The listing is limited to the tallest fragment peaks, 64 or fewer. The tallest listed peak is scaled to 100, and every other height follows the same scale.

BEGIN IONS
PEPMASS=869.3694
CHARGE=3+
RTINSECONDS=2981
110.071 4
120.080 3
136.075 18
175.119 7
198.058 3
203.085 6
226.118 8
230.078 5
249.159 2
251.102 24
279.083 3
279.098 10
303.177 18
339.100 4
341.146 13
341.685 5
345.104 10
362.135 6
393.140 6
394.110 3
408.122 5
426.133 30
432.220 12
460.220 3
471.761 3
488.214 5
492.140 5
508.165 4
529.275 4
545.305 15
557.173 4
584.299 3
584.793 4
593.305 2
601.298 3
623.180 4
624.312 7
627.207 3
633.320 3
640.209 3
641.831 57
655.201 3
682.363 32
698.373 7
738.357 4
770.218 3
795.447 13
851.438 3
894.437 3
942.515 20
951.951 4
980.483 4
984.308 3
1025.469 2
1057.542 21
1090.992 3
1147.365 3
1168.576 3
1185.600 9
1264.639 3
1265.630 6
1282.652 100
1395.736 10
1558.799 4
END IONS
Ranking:
1) DYM(ox)MM(ox)DNDYLPQDFLHLEQR (0.99)
Calculated monoisotopic mass: 2605.0923 Da; Mass error: -2.3 ppm; Matched intensity: 92%; Cleavages seen: 17 of 19; Measured neutral mass: 2605.086 Da
Assignments:
* 110.071 = imm. H
* 120.080 = imm. F
* 136.075 = imm. Y
* 175.119 = y1
* 226.118 = PQ internal
* 230.078 = DN internal
* 251.102 = a2
* 279.083 = M(ox)M internal
* 279.098 = b2
* 303.177 = y2
* 341.146 = PQD internal
* 341.685 = y5^2+
* 345.104 = DND internal
* 362.135 = b3-CH4SO
* 393.140 = NDY internal
* 394.110 = MM(ox)D internal
* 408.122 = b3-H2O
* 426.133 = b3
* 432.220 = y3
* 471.761 = y7^2+
* 488.214 = PQDF internal
* 492.140 = M(ox)DND internal
* 508.165 = DNDY internal
* 529.275 = y8^2+
* 545.305 = y4
* 557.173 = b4
* 584.299 = y9-H2O^2+
* 584.793 = y9-NH3^2+
* 593.305 = y9^2+
* 601.298 = PQDFL internal
* 633.320 = y10-NH3^2+
* 640.209 = b5-CH4SO
* 641.831 = y10^2+
* 682.363 = y5
* 698.373 = y11^2+
* 738.357 = PQDFLH internal
* 795.447 = y6
* 894.437 = y14^2+
* 942.515 = y7
* 951.951 = y15^2+
* 984.308 = b8-CH4SO
* 1025.469 = y16^2+
* 1057.542 = y8
* 1090.992 = y17^2+
* 1147.365 = b9-CH4SO
* 1168.576 = y9-NH3
* 1185.600 = y9
* 1264.639 = y10-H2O
* 1265.630 = y10-NH3
* 1282.652 = y10
* 1395.736 = y11
* 1558.799 = y12

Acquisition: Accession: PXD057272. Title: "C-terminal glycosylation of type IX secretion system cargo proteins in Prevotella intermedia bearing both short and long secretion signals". Sample from Prevotella intermedia ATCC 25611 = DSM 20706. Digestion of the proteins employed trypsin. Recorded on Orbitrap Fusion Lumos.